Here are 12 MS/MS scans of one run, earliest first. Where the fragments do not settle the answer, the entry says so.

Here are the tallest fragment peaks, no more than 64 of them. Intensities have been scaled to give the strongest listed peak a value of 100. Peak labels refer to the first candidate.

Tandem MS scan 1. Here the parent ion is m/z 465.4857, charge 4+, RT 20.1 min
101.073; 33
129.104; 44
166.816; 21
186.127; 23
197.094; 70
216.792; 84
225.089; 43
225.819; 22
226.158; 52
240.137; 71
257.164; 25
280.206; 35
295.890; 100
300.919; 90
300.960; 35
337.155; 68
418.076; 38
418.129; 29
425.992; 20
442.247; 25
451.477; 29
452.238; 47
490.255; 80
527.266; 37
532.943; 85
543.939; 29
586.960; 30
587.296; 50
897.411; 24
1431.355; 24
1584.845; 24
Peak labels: no ion series assigned
Candidate sequences: none found
Precursor neutral mass: 1857.914 Da

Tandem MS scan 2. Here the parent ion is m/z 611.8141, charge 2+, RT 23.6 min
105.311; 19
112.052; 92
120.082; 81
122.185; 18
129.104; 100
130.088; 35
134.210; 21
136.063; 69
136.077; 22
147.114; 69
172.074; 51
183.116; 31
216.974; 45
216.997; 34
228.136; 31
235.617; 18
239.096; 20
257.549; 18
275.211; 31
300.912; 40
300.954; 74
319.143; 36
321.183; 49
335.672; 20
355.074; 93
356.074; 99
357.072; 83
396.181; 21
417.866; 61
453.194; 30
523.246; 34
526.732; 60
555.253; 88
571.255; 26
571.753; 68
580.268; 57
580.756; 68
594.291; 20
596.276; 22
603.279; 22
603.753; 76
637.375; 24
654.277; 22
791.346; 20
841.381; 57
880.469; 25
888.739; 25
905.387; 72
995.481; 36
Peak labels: no ion series assigned
Candidate sequences: no peptide assigned
Precursor neutral mass: 1221.614 Da

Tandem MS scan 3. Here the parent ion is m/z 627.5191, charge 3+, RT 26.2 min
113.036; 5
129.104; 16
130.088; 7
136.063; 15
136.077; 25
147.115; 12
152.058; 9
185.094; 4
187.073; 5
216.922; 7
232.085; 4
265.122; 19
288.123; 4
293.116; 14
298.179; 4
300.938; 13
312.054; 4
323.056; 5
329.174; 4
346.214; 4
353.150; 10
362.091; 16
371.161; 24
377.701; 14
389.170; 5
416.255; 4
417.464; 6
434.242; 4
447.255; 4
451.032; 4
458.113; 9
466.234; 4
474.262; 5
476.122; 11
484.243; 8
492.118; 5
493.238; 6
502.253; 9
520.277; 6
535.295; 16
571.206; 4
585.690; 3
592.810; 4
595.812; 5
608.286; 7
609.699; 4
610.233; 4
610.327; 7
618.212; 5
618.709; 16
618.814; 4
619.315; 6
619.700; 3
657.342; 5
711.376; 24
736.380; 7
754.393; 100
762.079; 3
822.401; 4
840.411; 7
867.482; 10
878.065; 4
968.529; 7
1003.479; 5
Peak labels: no ion series assigned
Candidate sequences: no confident match
Precursor neutral mass: 1879.535 Da

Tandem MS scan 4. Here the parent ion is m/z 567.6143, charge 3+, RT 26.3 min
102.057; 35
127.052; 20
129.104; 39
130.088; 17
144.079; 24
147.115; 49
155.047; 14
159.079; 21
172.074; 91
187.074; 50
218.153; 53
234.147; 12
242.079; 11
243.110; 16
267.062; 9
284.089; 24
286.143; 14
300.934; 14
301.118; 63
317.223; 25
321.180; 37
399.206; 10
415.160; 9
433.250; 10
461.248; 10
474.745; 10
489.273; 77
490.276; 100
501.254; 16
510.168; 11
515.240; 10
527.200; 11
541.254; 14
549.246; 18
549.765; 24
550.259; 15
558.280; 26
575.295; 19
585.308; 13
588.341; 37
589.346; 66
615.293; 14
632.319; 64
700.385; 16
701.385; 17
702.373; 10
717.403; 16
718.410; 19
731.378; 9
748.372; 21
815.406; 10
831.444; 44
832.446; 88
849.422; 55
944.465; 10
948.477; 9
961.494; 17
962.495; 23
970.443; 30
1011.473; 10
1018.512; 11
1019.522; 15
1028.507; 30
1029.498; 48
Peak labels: no ion series assigned
Candidate sequences: unidentified
Precursor neutral mass: 1699.821 Da

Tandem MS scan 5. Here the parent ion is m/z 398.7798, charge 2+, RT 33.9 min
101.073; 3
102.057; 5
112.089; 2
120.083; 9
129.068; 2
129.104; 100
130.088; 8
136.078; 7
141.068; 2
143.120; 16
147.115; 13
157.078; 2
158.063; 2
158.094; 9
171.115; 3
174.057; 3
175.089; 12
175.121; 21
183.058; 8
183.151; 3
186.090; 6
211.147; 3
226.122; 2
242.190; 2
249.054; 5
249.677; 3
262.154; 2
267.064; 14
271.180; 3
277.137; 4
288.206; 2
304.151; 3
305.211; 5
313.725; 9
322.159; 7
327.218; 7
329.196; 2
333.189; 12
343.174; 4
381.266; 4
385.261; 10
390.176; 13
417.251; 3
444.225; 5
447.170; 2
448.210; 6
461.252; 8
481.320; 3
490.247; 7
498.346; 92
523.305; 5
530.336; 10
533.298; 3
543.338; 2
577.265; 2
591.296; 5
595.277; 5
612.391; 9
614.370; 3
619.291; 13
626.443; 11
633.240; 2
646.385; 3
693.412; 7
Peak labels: 175.121 = y1, 288.206 = y2, 498.346 = y4, 249.677 = y4^2+, 626.443 = y5, 313.725 = y5^2+, 171.115 = b2, 158.094 = y1-NH3, 271.180 = y2-NH3, 481.320 = y4-NH3, 305.211 = y5-NH3^2+, 143.120 = a2, 112.089 = R-NH3 immonium
Candidate sequences:
1. GLKPILR (prob. 40%)
Precursor neutral mass: 795.545 Da

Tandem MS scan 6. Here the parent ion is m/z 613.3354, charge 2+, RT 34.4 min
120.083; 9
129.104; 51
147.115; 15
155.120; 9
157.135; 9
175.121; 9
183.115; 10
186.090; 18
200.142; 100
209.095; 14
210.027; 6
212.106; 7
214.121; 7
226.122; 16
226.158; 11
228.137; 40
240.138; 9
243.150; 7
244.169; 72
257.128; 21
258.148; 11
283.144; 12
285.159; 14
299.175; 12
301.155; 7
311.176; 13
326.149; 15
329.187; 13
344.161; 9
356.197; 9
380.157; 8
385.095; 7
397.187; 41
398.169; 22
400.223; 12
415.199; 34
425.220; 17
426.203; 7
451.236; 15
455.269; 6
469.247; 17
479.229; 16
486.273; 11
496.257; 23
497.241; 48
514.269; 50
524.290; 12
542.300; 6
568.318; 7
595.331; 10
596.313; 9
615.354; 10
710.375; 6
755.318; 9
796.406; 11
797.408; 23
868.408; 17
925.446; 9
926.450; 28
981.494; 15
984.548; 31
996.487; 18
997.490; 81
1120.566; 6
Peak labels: no ion series assigned
Candidate sequences: none found
Precursor neutral mass: 1224.656 Da

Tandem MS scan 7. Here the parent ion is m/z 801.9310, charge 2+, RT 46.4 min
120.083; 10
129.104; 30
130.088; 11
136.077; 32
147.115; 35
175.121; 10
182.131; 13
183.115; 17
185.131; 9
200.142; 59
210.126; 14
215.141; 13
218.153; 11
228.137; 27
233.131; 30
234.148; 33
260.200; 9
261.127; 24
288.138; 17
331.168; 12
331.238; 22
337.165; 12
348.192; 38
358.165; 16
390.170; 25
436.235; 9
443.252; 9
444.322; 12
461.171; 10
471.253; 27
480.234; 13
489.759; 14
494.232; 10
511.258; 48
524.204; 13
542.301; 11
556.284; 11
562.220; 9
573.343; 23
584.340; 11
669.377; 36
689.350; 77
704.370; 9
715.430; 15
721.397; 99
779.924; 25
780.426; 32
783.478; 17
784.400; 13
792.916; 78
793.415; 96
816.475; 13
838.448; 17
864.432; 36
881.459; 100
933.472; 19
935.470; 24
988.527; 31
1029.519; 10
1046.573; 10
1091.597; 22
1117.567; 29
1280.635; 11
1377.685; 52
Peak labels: no ion series assigned
Candidate sequences: none found
Precursor neutral mass: 1601.847 Da

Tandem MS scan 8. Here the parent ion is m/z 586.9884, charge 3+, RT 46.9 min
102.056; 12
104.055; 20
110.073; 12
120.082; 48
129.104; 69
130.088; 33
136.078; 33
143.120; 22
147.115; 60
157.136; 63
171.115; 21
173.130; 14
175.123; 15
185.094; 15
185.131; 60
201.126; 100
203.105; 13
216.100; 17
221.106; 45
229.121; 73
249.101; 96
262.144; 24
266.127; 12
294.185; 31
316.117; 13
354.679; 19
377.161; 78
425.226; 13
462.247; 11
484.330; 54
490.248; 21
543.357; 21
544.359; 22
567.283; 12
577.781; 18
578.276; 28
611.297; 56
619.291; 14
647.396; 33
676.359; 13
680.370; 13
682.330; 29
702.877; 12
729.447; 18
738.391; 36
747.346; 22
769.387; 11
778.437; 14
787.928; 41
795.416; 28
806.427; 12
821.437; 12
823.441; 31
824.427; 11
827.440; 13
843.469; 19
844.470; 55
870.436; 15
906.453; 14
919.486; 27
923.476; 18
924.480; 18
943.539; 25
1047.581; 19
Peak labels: 484.330 = y4, 647.396 = y5, 778.437 = y6, 266.127 = b2, 738.391 = y13-H2O^2+, 249.101 = b2-NH3, 102.056 = E immonium, 104.055 = M immonium, 110.073 = H immonium, 136.078 = Y immonium
Candidate sequences:
1. QHVIVSESTMYPVLR (prob. 55%)
Precursor neutral mass: 1757.943 Da

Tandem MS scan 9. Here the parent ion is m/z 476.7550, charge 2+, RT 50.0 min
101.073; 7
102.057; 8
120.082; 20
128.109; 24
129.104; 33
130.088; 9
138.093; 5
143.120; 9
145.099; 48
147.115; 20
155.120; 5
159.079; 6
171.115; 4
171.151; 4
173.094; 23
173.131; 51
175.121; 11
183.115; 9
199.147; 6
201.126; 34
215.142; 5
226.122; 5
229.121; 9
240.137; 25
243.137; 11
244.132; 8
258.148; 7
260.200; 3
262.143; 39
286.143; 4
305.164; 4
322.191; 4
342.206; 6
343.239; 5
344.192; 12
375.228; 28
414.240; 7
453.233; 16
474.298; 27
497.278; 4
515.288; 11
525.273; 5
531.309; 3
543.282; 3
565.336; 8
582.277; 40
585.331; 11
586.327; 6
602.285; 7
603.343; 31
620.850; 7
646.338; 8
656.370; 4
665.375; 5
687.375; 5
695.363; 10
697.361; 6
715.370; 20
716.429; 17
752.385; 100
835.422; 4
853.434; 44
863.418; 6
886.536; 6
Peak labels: no ion series assigned
Candidate sequences: unidentified
Precursor neutral mass: 951.495 Da

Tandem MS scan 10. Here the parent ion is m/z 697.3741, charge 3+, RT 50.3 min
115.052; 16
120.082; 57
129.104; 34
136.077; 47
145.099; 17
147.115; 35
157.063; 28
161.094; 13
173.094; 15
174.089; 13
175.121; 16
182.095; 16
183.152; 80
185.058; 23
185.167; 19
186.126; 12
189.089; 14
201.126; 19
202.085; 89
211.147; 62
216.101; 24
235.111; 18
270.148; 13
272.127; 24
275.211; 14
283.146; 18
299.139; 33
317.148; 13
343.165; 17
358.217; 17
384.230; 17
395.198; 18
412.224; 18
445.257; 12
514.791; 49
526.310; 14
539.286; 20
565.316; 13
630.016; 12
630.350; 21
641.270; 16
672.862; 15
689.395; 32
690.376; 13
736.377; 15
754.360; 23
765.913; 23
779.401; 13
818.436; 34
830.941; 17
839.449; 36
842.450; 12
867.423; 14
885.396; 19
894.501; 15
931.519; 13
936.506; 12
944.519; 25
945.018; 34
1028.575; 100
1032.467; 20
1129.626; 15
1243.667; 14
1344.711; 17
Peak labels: no ion series assigned
Candidate sequences: no confident match
Precursor neutral mass: 2089.100 Da

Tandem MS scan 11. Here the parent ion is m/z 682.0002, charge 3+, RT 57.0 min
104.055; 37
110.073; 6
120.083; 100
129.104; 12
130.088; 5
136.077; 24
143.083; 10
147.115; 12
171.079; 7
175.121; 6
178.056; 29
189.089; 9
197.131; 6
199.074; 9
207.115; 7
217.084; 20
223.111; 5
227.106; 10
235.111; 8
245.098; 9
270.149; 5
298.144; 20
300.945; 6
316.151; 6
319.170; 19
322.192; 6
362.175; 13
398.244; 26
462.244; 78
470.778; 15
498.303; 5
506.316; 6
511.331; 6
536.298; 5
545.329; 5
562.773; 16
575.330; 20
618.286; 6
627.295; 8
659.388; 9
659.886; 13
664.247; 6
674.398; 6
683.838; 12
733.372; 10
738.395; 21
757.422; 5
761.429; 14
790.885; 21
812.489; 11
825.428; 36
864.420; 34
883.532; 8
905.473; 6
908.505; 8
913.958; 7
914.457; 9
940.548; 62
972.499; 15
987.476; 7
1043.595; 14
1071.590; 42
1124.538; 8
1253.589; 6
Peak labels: no ion series assigned
Candidate sequences: not identified
Precursor neutral mass: 2042.979 Da

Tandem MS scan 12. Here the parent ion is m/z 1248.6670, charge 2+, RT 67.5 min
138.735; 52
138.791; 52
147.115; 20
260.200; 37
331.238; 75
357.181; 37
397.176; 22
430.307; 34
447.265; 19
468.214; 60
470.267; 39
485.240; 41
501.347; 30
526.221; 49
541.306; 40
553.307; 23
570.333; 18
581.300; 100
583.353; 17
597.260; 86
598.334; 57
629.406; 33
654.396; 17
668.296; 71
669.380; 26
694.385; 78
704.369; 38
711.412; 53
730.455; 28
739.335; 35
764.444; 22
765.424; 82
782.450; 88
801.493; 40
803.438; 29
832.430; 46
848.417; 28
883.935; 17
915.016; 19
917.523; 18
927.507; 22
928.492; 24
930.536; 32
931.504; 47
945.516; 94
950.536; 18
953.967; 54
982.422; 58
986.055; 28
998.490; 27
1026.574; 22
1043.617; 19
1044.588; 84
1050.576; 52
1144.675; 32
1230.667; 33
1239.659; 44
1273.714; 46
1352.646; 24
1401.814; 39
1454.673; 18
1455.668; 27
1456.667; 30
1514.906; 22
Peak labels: no ion series assigned
Candidate sequences: not identified
Precursor neutral mass: 2495.319 Da

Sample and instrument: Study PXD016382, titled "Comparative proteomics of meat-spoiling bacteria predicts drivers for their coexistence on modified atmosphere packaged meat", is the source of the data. Sample details: material: bacterial cells; medium: meat simulation medium; time: exponential growth phase. The proteins had been digested by trypsin. These are HCD spectra acquired on Q Exactive HF-X.